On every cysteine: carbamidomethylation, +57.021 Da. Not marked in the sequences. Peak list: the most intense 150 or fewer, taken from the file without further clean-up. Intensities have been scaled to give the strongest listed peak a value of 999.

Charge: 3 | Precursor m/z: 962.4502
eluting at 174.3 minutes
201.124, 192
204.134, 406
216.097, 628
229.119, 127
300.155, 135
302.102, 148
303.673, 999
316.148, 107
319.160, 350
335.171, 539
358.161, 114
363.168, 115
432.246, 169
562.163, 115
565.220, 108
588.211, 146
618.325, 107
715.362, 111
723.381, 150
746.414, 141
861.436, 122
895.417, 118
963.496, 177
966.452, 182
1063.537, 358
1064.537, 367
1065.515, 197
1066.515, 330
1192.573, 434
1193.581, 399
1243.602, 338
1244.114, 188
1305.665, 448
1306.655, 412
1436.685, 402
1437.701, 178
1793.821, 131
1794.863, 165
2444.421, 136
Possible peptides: {"TGGFSDLADDIEDLMLETTDKWLDGK": "99%"}
Modified residues: none | Molecular formula: C125H193N29O47S | Theoretical neutral mass: 2884.3324 Da | Share of listed intensity explained: 61%
Explained peaks: y2 = 204.134; y3 = 319.160; y4 = 432.246; y5 = 618.325; y6 = 746.414; y7 = 861.436; y9 = 1063.537; y10 = 1192.573; y11 = 1305.665; y12 = 1436.685; y15 = 1793.821; b3 = 216.097; b4 = 363.168; b6 = 565.220; a4 = 335.171; int(DL-CO) = 201.124; int(DL) = 229.119; int(DLA) = 300.155; int(SDL) = 316.148; int(DIE) = 358.161; y9 isotope = 1064.537; y10 isotope = 1193.581; y12 isotope = 1437.701

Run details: In terms of species, the sample is from Streptococcus mutans serotype C. The sample: material: cytoplasmic membrane; medium: Terleckyj defined medium; genotype: wild type. Proteolysis: trypsin. The measurements were made on Q Exactive HF.